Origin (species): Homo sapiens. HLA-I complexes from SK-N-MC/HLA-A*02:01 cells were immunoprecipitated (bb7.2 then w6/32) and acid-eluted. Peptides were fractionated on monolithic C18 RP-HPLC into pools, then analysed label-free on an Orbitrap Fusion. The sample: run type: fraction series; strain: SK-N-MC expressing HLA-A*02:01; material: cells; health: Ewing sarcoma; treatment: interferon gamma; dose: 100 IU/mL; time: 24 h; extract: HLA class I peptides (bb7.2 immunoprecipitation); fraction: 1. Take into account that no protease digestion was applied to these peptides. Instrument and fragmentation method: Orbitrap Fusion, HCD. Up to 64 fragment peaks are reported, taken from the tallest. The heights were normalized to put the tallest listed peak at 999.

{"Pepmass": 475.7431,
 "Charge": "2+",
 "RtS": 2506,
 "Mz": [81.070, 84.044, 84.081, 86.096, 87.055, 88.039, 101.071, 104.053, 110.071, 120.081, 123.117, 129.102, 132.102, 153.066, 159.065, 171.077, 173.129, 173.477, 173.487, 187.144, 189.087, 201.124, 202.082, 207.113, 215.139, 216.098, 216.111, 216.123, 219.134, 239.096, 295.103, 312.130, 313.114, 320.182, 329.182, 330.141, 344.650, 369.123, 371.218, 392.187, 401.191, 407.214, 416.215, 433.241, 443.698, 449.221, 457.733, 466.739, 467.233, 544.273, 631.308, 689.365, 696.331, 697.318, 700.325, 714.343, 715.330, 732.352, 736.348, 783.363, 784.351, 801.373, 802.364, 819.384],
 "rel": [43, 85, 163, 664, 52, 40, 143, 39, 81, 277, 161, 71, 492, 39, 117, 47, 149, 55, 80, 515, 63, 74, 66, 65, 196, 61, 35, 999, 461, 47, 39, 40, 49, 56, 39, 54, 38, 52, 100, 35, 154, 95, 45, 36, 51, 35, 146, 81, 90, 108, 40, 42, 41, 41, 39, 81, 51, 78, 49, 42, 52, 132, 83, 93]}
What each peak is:
ion	m/z
y1+	132.102
y2+	219.134
y3+	320.182
y4+	407.214
y7+	736.348
b2+	215.139
b3+	329.182
b4+	416.215
b5+	544.273
b6+	631.308
b7+	732.352
b8+	819.384
y2-H2O+	201.124
b7-H2O+	714.343
b7-NH3+	715.330
b8-H2O+	801.373
b8-NH3+	802.364
a2+	187.144
p-H2O++	466.739
p-NH3++	467.233
ST-H2O internal	171.077
ST internal	189.087
NS internal	202.082
SQ internal	216.098
NSQ-H2O internal	312.130
NSQ internal	330.141
Q-NH3 immonium	84.044
L/I immonium	86.096
N immonium	87.055
Q immonium	101.071
Likeliest peptide: TLNSQSTSL
Assignment confidence: confident
Molecular formula: C38H67N11O17
Calculated monoisotopic mass: 949.4716 Da
Precursor mass error: +0.0 ppm
Intensity explained: 54%
Backbone bonds with an ion: 7 of 8
From protein: Girdin (CCDC88A, Q3V6T2)
Observed mass: 949.472 Da